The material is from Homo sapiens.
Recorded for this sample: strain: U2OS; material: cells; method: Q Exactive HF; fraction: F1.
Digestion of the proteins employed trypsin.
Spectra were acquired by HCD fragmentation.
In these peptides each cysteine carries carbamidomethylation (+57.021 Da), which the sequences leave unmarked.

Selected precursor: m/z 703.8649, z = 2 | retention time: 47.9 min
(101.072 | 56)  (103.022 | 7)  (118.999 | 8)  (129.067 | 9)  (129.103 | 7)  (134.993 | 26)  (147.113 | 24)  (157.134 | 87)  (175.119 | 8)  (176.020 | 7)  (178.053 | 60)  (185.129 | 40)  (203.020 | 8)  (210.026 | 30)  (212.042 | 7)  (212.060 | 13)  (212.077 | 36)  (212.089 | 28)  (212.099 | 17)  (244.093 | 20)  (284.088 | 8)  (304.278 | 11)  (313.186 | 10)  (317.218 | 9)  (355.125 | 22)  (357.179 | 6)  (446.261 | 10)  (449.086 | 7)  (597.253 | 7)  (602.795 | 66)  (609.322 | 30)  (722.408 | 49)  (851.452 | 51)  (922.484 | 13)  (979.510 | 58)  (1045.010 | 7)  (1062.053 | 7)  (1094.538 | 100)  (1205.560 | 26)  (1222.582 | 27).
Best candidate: ALQDGAELYEAVK (99%)
Mods: none; Calculated mass: 1405.7089 Da; Precursor mass error: +4.5 ppm; Cleavages seen: 10 of 12; Source protein: Breast cancer type 2 susceptibility protein (BRCA2, P51587); Residues: 2897-2909; Species: Homo sapiens
Matched peaks: [(101.072, "imm(Q)"), (129.067, "int. GA"), (129.103, "y1-H2O"), (147.113, "y1"), (157.134, "a2"), (185.129, "b2"), (244.093, "int. QD"), (313.186, "b3"), (317.218, "y3"), (357.179, "int. LQD"), (446.261, "y4"), (602.795, "y11-H2O++"), (609.322, "y5"), (722.408, "y6"), (851.452, "y7"), (922.484, "y8"), (979.510, "y9"), (1094.538, "y10"), (1205.560, "y11-NH3"), (1222.582, "y11")]